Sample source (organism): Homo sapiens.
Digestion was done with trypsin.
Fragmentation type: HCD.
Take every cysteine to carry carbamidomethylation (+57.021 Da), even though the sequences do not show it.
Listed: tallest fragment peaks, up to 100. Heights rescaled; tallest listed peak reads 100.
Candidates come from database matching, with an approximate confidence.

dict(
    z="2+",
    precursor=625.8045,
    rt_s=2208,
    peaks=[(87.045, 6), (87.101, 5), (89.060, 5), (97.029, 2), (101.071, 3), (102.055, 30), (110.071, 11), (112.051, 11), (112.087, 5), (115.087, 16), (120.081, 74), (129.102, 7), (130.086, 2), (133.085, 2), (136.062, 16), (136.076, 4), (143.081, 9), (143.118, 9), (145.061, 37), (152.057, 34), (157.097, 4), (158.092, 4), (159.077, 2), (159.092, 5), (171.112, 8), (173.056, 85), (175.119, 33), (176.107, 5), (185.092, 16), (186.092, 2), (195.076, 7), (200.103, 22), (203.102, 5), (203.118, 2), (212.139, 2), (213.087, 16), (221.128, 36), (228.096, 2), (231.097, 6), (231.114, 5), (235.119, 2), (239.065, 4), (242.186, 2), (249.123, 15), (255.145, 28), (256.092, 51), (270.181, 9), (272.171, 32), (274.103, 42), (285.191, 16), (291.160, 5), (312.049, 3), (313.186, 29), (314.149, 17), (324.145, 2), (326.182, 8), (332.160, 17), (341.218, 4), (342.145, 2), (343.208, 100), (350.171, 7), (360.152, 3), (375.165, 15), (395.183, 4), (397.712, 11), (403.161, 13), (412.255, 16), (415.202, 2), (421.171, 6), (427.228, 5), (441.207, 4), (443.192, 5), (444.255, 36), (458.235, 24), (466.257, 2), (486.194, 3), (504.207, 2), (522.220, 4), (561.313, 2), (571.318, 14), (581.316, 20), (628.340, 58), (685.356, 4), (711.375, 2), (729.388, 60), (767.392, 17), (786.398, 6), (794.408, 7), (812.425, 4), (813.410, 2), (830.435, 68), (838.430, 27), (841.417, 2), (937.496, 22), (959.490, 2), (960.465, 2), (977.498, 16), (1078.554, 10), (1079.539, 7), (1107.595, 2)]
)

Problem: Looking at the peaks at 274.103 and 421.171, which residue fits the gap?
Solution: The gap equals 147.068 and corresponds to phenylalanine (F), which has a residue mass of 147.068.

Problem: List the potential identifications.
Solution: (carb)-ETFTTGLDAPR (high)

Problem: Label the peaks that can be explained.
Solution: 175.119 -> y1, 272.171 -> y2, 343.208 -> y3, 458.235 -> y4, 571.318 -> y5, 628.340 -> y6, 729.388 -> y7, 830.435 -> y8, 977.498 -> y9, 1078.554 -> y10, 173.056 -> b1, 274.103 -> b2, 421.171 -> b3, 522.220 -> b4, 158.092 -> y1-17, 255.145 -> y2-17, 326.182 -> y3-17, 441.207 -> y4-17, 711.375 -> y7-18, 812.425 -> y8-18, 813.410 -> y8-17, 959.490 -> y9-18, 256.092 -> b2-18, 403.161 -> b3-18, 504.207 -> b4-18, 145.061 -> a1, 143.118 -> int GL-28, 159.077 -> int TG, 171.112 -> int GL, 185.092 -> int TT-18, 203.102 -> int TT, 221.128 -> int TF-28, 231.114 -> int TF-18, 249.123 -> int TF, 332.160 -> int TFT-18, 350.171 -> int TFT, 102.055 -> imm E, 112.087 -> imm R-17, 120.081 -> imm F

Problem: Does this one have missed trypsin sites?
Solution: None.

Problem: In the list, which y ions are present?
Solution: y1, y2, y3, y4, y5, y6, y7, y8, y9 and y10.

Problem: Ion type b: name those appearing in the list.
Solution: b1, b2, b3 and b4.

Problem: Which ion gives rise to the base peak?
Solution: m/z 343.208 corresponds to y3, i.e. the last 3 residues (APR), charge 1+.